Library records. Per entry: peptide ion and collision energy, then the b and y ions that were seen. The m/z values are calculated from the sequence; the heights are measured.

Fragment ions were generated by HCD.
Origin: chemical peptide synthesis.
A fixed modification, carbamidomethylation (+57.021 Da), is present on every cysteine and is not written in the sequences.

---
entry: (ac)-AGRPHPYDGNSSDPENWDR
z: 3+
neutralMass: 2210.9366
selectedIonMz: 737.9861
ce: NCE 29
ms2:
  - [171.076, 10, "b2"]
  - [175.119, 180, "y1"]
  - [281.148, 50, "b5(2+)"]
  - [290.146, 10, "y2"]
  - [329.675, 50, "b6(2+)"]
  - [408.685, 180, "y6(2+)"]
  - [411.206, 70, "b7(2+)"]
  - [424.230, 20, "b4"]
  - [468.720, 220, "b8(2+)"]
  - [476.225, 20, "y3"]
  - [497.230, 70, "b9(2+)"]
  - [554.252, 130, "b10(2+)"]
  - [561.289, 999, "b5"]
  - [590.268, 110, "y4"]
  - [597.768, 50, "b11(2+)"]
  - [641.284, 20, "b12(2+)"]
  - [698.797, 250, "b13(2+)"]
  - [719.311, 70, "y5"]
  - [816.363, 799, "y6"]
  - [821.405, 60, "b7"]
  - [826.335, 190, "y14(2+)"]
  - [931.390, 90, "y7"]
  - [936.432, 70, "b8"]
  - [993.454, 30, "b9"]
  - [1018.422, 80, "y8"]
  - [1019.420, 40, "b18(2+)"]
  - [1105.454, 70, "y9"]
  - [1107.497, 20, "b10"]
  - [1276.519, 90, "y11"]
  - [1391.546, 110, "y12"]
  - [1396.588, 40, "b13"]

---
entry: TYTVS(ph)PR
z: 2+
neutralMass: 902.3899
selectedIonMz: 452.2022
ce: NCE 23
ms2:
  - [175.119, 70, "y1"]
  - [265.118, 350, "b2"]
  - [272.172, 190, "y2"]
  - [320.147, 30, "y5(2+)"]
  - [366.166, 60, "b3"]
  - [401.678, 50, "y6(2+)"]
  - [439.170, 60, "y3"]
  - [538.238, 130, "y4"]
  - [639.286, 999, "y5"]
  - [802.349, 50, "y6"]

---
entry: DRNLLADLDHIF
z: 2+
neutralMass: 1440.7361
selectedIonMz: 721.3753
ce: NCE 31
ms2:
  - [279.170, 60, "y2"]
  - [416.229, 50, "y3"]
  - [456.251, 10, "b8(2+)"]
  - [499.262, 20, "b4"]
  - [531.256, 20, "y4"]
  - [582.294, 999, "b10(2+)"]
  - [612.346, 40, "b5"]
  - [638.836, 250, "b11(2+)"]
  - [644.340, 30, "y5"]
  - [663.862, 60, "y11(2+)"]
  - [683.383, 40, "b6"]
  - [759.367, 10, "y6"]
  - [798.410, 160, "b7"]
  - [830.404, 20, "y7"]
  - [911.495, 60, "b8"]
  - [943.488, 30, "y8"]
  - [1026.521, 509, "b9"]
  - [1163.580, 100, "b10"]

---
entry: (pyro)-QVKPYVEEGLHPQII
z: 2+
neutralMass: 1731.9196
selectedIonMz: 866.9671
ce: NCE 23
ms2:
  - [339.203, 260, "b3"]
  - [373.245, 20, "y3"]
  - [436.255, 50, "b4"]
  - [470.297, 799, "y4"]
  - [599.319, 90, "b5"]
  - [607.356, 100, "y5"]
  - [632.322, 80, "b11(2+)"]
  - [680.848, 10, "b12(2+)"]
  - [697.869, 220, "y12(2+)"]
  - [698.387, 260, "b6"]
  - [720.440, 10, "y6"]
  - [744.878, 549, "b13(2+)"]
  - [761.917, 130, "y13(2+)"]
  - [777.462, 110, "y7"]
  - [801.420, 999, "b14(2+)"]
  - [827.430, 90, "b7"]
  - [906.504, 90, "y8"]
  - [956.472, 70, "b8"]
  - [1013.494, 20, "b9"]
  - [1035.547, 200, "y9"]
  - [1126.578, 70, "b10"]
  - [1134.615, 120, "y10"]
  - [1263.637, 689, "b11"]
  - [1297.679, 40, "y11"]
  - [1394.731, 430, "y12"]

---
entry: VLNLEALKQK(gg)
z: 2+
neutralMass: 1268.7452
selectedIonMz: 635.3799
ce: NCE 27
ms2:
  - [213.160, 310, "b2"]
  - [261.156, 240, "y1"]
  - [327.203, 629, "b3"]
  - [389.214, 200, "y2"]
  - [440.287, 170, "b4"]
  - [441.276, 50, "b8(2+)"]
  - [472.282, 50, "y7(2+)"]
  - [517.309, 460, "y3"]
  - [529.304, 310, "y8(2+)"]
  - [569.329, 130, "b5"]
  - [585.846, 140, "y9(2+)"]
  - [630.393, 420, "y4"]
  - [640.366, 170, "b6"]
  - [701.430, 769, "y5"]
  - [753.451, 80, "b7"]
  - [830.473, 999, "y6"]
  - [881.545, 40, "b8"]
  - [943.557, 390, "y7"]
  - [1009.604, 140, "b9"]
  - [1057.600, 609, "y8"]
  - [1170.684, 30, "y9"]

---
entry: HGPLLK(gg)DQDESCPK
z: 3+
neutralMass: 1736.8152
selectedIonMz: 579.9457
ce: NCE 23
ms2:
  - [147.113, 80, "y1"]
  - [195.088, 340, "b2"]
  - [244.166, 400, "y2"]
  - [380.727, 430, "b6(2+)"]
  - [404.196, 160, "y3"]
  - [405.224, 380, "b4"]
  - [432.182, 190, "y7(2+)"]
  - [438.240, 440, "b7(2+)"]
  - [489.695, 150, "y8(2+)"]
  - [491.228, 390, "y4"]
  - [502.270, 390, "b8(2+)"]
  - [518.309, 979, "b5"]
  - [559.783, 490, "b9(2+)"]
  - [610.764, 609, "y9(2+)"]
  - [620.271, 509, "y5"]
  - [624.304, 150, "b10(2+)"]
  - [667.306, 120, "y10(2+)"]
  - [735.298, 999, "y6"]
  - [747.836, 130, "b12(2+)"]
  - [760.446, 110, "b6"]
  - [772.375, 679, "y12(2+)"]
  - [800.885, 599, "y13(2+)"]
  - [863.356, 460, "y7"]
  - [875.473, 280, "b7"]
  - [978.383, 849, "y8"]

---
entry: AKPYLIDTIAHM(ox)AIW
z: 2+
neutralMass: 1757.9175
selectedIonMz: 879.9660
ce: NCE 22
ms2:
  - [200.139, 120, "b2"]
  - [205.097, 50, "y1"]
  - [318.181, 40, "y2"]
  - [536.254, 10, "y4"]
  - [573.340, 40, "b5"]
  - [673.313, 50, "y5"]
  - [685.860, 70, "b12(2+)"]
  - [721.379, 440, "b13(2+)"]
  - [744.350, 50, "y6"]
  - [777.921, 999, "b14(2+)"]
  - [780.400, 430, "y13(2+)"]
  - [801.451, 30, "b7"]
  - [844.447, 30, "y14(2+)"]
  - [857.434, 40, "y7"]
  - [958.482, 30, "y8"]
  - [1015.582, 30, "b9"]
  - [1073.508, 70, "y9"]
  - [1086.619, 40, "b10"]
  - [1186.593, 80, "y10"]
  - [1223.678, 30, "b11"]
  - [1299.677, 40, "y11"]
  - [1441.751, 20, "b13"]
  - [1559.793, 130, "y13"]

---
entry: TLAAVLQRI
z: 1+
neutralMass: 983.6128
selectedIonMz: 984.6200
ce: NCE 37
ms2:
  - [215.139, 400, "b2"]
  - [286.176, 869, "b3"]
  - [288.203, 140, "y2"]
  - [357.213, 999, "b4"]
  - [416.262, 160, "y3"]
  - [456.282, 260, "b5"]
  - [529.346, 60, "y4"]
  - [569.366, 70, "b6"]
  - [853.525, 80, "b8"]

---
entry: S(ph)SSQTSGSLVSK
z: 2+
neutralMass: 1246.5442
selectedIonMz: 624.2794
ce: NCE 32
ms2:
  - [147.113, 180, "y1"]
  - [234.145, 799, "y2"]
  - [255.038, 100, "b2"]
  - [333.213, 260, "y3"]
  - [342.070, 40, "b3"]
  - [446.297, 120, "y4"]
  - [453.748, 40, "y9(2+)"]
  - [533.329, 80, "y5"]
  - [571.176, 20, "b5"]
  - [590.351, 380, "y6"]
  - [677.383, 749, "y7"]
  - [778.430, 999, "y8"]
  - [906.489, 360, "y9"]
  - [993.521, 80, "y10"]

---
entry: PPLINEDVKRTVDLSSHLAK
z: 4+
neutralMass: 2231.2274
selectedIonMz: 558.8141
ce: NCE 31
ms2:
  - [147.113, 384, "y1"]
  - [195.113, 38, "b2"]
  - [218.150, 346, "y2"]
  - [234.650, 77, "y4(2+)"]
  - [278.166, 77, "y5(2+)"]
  - [308.197, 77, "b3"]
  - [321.682, 115, "y6(2+)"]
  - [331.234, 154, "y3"]
  - [378.224, 192, "y7(2+)"]
  - [421.281, 115, "b4"]
  - [468.293, 77, "y4"]
  - [485.288, 884, "y13(3+)"]
  - [493.272, 346, "b13(3+)"]
  - [523.630, 115, "y14(3+)"]
  - [555.325, 269, "y5"]
  - [559.977, 38, "b15(3+)"]
  - [604.659, 77, "y16(3+)"]
  - [613.846, 77, "y11(2+)"]
  - [634.674, 269, "b17(3+)"]
  - [642.357, 538, "y6"]
  - [664.366, 154, "b6"]
  - [672.369, 115, "b18(3+)"]
  - [677.894, 154, "y12(2+)"]
  - [680.048, 192, "y18(3+)"]
  - [696.048, 77, "b19(3+)"]
  - [712.399, 999, "y19(3+)"]
  - [727.428, 115, "y13(2+)"]
  - [739.404, 230, "b13(2+)"]
  - [755.441, 154, "y7"]
  - [779.393, 346, "b7"]
  - [784.941, 115, "y14(2+)"]
  - [795.946, 38, "b14(2+)"]
  - [849.463, 77, "y15(2+)"]
  - [870.468, 77, "y8"]
  - [882.978, 154, "b16(2+)"]
  - [906.484, 192, "y16(2+)"]
  - [951.508, 38, "b17(2+)"]
  - [963.026, 192, "y17(2+)"]
  - [1019.568, 38, "y18(2+)"]

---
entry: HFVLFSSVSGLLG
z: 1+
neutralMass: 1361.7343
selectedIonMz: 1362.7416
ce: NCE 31
ms2:
  - [285.135, 999, "b2"]
  - [384.203, 839, "b3"]
  - [497.287, 859, "b4"]
  - [644.355, 779, "b5"]
  - [731.388, 360, "b6"]
  - [818.420, 350, "b7"]
  - [917.488, 340, "b8"]
  - [1004.520, 290, "b9"]
  - [1061.542, 509, "b10"]
  - [1174.625, 769, "b11"]
  - [1287.710, 260, "b12"]

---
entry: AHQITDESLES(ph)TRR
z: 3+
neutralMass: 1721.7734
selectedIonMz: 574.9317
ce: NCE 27
ms2:
  - [175.119, 60, "y1"]
  - [209.103, 999, "b2"]
  - [216.638, 60, "y3(2+)"]
  - [300.137, 20, "y4(2+)"]
  - [337.162, 270, "b3"]
  - [421.200, 10, "y6(2+)"]
  - [450.246, 70, "b4"]
  - [464.716, 20, "y7(2+)"]
  - [529.237, 40, "y8(2+)"]
  - [599.266, 40, "y4"]
  - [637.275, 60, "y10(2+)"]
  - [666.321, 80, "b6"]
  - [693.817, 140, "y11(2+)"]
  - [728.309, 20, "y5"]
  - [757.846, 170, "y12(2+)"]
  - [795.363, 30, "b7"]
  - [841.393, 20, "y6"]
  - [882.395, 30, "b8"]

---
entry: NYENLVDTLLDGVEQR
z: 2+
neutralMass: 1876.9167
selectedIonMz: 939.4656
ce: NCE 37
ms2:
  - [175.119, 130, "y1"]
  - [278.114, 290, "b2"]
  - [303.178, 300, "y2"]
  - [407.156, 280, "b3"]
  - [432.220, 100, "y3"]
  - [521.199, 100, "b4"]
  - [531.289, 20, "y4"]
  - [588.310, 999, "y5"]
  - [634.283, 130, "b5"]
  - [703.337, 190, "y6"]
  - [733.352, 10, "b6"]
  - [816.421, 210, "y7"]
  - [929.505, 110, "y8"]
  - [1030.553, 290, "y9"]
  - [1145.580, 410, "y10"]
  - [1244.648, 310, "y11"]
  - [1357.732, 80, "y12"]
  - [1471.775, 90, "y13"]
  - [1600.818, 40, "y14"]

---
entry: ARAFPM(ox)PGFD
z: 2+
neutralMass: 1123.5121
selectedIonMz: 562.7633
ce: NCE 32
ms2:
  - [134.045, 20, "y1"]
  - [228.146, 30, "b2"]
  - [272.156, 180, "b5(2+)"]
  - [281.113, 210, "y2"]
  - [299.183, 30, "b3"]
  - [338.135, 30, "y3"]
  - [345.673, 380, "b6(2+)"]
  - [394.200, 30, "b7(2+)"]
  - [422.710, 130, "b8(2+)"]
  - [435.187, 500, "y4"]
  - [446.251, 330, "b4"]
  - [496.245, 20, "b9(2+)"]
  - [543.304, 50, "b5"]
  - [582.223, 10, "y5"]
  - [679.276, 20, "y6"]
  - [690.339, 999, "b6"]
  - [844.413, 230, "b8"]